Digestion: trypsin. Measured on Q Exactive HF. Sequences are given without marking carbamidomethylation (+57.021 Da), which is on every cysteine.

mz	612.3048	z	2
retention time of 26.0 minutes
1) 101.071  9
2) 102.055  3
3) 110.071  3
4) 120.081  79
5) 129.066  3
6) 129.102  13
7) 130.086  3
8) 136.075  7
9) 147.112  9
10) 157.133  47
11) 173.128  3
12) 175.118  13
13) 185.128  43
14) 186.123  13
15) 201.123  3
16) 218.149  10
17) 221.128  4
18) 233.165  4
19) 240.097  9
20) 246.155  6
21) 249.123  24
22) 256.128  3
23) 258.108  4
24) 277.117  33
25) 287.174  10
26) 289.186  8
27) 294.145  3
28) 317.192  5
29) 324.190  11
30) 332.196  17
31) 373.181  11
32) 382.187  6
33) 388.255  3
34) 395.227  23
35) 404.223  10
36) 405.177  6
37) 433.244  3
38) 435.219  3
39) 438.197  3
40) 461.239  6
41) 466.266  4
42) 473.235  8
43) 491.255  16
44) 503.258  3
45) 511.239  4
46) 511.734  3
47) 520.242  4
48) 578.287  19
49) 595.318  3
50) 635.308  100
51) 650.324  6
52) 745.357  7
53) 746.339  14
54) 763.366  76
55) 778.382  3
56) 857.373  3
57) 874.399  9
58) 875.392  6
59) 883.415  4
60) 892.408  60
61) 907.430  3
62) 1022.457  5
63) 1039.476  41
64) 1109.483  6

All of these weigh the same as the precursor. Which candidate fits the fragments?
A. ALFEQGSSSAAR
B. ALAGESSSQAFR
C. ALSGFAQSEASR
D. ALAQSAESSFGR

A, sequence ALFEQGSSSAAR. In terms of matched b and y ions, the counts are 15 for A, 4 for B, 4 for C and 4 for D.

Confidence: 99%
Peak identities: {"635.308": "y7", "120.081": "Imm-F", "763.366": "y8", "892.408": "y9", "157.133": "a2", "185.128": "b2", "1039.476": "y10", "277.117": "internal FE", "249.123": "internal FE-CO", "578.287": "y6", "332.196": "b3", "491.255": "y5", "746.339": "y8-NH3", "175.118": "y1", "373.181": "y8-H2O(2+)", "404.223": "y4", "874.399": "y9-H2O", "240.097": "internal EQ-H2O", "101.071": "Imm-Q", "745.357": "y8-H2O", "405.177": "internal FEQ", "461.239": "b4", "246.155": "y2", "382.187": "y8(2+)", "317.192": "y3", "1022.457": "y10-NH3", "258.108": "internal EQ", "511.239": "y10-H2O(2+)", "520.242": "y10(2+)", "438.197": "y9-NH3(2+)", "511.734": "y10-NH3(2+)", "433.244": "a4", "102.055": "Imm-E"}